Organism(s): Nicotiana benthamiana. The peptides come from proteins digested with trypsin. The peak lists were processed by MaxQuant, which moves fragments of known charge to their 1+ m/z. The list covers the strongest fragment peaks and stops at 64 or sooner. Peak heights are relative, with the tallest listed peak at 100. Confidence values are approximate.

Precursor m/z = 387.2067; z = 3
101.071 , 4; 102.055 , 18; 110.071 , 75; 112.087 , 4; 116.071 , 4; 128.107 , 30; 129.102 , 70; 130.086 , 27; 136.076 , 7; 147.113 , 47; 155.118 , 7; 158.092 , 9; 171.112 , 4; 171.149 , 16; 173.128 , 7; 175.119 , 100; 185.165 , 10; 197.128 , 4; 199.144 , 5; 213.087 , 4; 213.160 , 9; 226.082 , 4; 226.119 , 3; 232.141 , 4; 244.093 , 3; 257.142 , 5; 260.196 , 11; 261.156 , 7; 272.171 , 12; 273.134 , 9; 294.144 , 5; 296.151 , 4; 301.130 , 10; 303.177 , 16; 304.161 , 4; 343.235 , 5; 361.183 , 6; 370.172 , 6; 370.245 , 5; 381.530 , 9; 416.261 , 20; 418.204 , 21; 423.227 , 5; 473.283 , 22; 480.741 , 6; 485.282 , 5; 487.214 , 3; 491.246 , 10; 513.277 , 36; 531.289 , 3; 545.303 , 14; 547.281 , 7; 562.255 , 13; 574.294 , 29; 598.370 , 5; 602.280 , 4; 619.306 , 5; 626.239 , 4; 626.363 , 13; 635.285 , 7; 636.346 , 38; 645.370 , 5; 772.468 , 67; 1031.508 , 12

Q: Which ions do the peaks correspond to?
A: 175.119 y1 +R, 232.141 y2 +G, 303.177 y3 +A, 416.261 y4 +L, 545.303 y5 +E, 423.227 y8++ +GDK, 480.741 y9++ +D, 1031.508 y10 +A, 487.214 b5, 158.092 y1-NH3, 381.530 parent-NH3+++, 244.093 internal ADG, 102.055 E immonium, 112.087 R-NH3 immonium

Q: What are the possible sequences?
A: KADGDKELAGR (prob. 0.99)

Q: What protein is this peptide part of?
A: Histone-lysine N-methyltransferase, H3 lysine-9 specific SUVH1 (SUVH1, Q93YF5, Nicotiana tabacum), residues 205 to 215; number of other genes with the same peptide: 1.